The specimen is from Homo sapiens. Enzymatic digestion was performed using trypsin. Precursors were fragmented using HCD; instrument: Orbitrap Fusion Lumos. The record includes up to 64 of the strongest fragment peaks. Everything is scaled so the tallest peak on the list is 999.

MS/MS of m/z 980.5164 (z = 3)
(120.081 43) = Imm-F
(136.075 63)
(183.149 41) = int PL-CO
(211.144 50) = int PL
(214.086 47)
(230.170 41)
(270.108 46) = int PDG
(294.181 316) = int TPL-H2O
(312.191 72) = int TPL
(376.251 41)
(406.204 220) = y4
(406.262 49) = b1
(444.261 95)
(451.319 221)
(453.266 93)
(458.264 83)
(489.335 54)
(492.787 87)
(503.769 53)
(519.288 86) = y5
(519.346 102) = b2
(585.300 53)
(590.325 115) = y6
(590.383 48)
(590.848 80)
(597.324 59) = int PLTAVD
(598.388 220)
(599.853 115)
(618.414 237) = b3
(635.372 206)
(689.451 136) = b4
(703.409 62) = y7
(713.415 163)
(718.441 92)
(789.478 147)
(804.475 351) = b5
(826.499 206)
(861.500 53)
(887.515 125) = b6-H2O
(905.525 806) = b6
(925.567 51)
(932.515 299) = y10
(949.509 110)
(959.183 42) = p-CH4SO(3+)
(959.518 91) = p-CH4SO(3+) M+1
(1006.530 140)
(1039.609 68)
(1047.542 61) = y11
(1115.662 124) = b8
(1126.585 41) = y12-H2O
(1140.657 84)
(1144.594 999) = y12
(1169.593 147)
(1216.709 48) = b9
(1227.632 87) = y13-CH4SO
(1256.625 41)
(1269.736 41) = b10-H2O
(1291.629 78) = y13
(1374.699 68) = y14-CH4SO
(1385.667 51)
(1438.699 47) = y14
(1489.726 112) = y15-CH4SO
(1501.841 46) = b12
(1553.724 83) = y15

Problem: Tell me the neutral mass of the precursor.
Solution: 2938.527 Da, calculated as (m/z − 1.00728) × 3.

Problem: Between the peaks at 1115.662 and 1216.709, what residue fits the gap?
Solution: The residue mass of threonine (T) is 101.048, which matches the gap of 101.047.

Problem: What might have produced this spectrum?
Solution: (tmtpro)-TLVADTPLTAVDFM(ox)PDGATLAIGSSR, probability 0.99

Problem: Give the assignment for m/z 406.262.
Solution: At m/z 406.262 the ion is b1, which denotes the first residue (T), charge 1+.

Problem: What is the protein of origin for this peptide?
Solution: Protein NEDD1 (NEDD1, Q8NHV4), residues 244 to 269.